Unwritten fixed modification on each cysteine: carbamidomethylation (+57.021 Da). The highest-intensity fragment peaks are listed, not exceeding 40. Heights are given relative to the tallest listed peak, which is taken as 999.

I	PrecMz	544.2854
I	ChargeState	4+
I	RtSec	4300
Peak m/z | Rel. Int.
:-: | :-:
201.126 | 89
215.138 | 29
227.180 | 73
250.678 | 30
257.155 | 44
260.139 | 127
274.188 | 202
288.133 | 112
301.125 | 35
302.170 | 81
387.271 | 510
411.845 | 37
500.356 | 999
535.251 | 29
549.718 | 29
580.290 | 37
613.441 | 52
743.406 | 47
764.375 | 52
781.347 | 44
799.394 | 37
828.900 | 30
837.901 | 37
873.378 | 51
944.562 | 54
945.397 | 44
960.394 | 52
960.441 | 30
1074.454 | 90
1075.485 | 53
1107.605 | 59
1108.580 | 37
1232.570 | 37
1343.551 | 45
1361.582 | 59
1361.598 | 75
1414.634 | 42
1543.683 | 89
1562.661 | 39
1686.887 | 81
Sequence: SLTWNSGALHYSDEIILVR
Confidence: very high
PTMs: none
Elemental formula: C98H152N26O30
Precursor mass error: -2.0 ppm
Backbone bonds with an ion: 9 of 18
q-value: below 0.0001
Measured neutral mass: 2173.112 Da
Peak identities: b2 = 201.126, LT internal = 215.138, y4++ = 250.678, TW-CO internal = 260.139, y2 = 274.188, TW internal = 288.133, b3 = 302.170, y3 = 387.271, y4 = 500.356, y5 = 613.441, y13++ = 743.406, b14++ = 781.347, b15-H2O++ = 828.900, b15++ = 837.901, y9 = 1107.605, b13-H2O = 1414.634, b14-H2O = 1543.683, y15 = 1686.887

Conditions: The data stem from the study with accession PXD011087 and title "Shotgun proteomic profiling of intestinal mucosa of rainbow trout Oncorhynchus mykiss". The sample material stems from Oncorhynchus mykiss. Conditions of this sample: material: posterior intestinal mucosa; treatment: mock exposure (sterile tryptic soya broth); time: 3 days post exposure; extract: FASP tryptic digest. Proteolysis: trypsin. The measurements were made on TripleTOF 5600.